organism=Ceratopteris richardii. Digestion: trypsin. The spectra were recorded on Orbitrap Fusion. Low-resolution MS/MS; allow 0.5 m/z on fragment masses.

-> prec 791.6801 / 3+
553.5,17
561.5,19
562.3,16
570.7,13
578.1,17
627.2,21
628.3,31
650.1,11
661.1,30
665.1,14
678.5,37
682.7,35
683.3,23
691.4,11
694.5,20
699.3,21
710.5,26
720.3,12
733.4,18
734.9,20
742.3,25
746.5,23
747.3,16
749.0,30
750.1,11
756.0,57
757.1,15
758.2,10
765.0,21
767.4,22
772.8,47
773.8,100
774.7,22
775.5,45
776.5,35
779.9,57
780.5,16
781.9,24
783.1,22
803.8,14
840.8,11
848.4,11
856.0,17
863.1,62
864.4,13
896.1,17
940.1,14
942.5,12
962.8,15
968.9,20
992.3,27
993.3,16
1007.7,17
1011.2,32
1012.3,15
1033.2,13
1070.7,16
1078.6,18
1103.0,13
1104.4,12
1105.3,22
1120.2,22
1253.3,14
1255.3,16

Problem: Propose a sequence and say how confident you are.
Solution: QTEHDESLALEQENADDTEAK (near certain, 99%)

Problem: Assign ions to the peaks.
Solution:
* 627.2 = b11++
* 661.1 = y6-NH3
* 691.4 = b12++
* 749.0 = y7
* 750.1 = y7 13C
* 756.0 = b13++
* 773.8 = y14++
* 848.4 = b15++
* 863.1 = y8
* 940.1 = b8
* 992.3 = y9
* 1007.7 = y18++
* 1011.2 = b9
* 1012.3 = b9 13C
* 1120.2 = y10
* 1253.3 = b11

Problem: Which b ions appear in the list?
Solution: b8, b9, b11, b12, b13 and b15.

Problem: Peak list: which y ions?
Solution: y7, y8, y9, y10, y14 and y18.

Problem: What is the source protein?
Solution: Uncharacterized protein (KP509_34G055000, A0A8T2QK62), residues 7212 to 7232.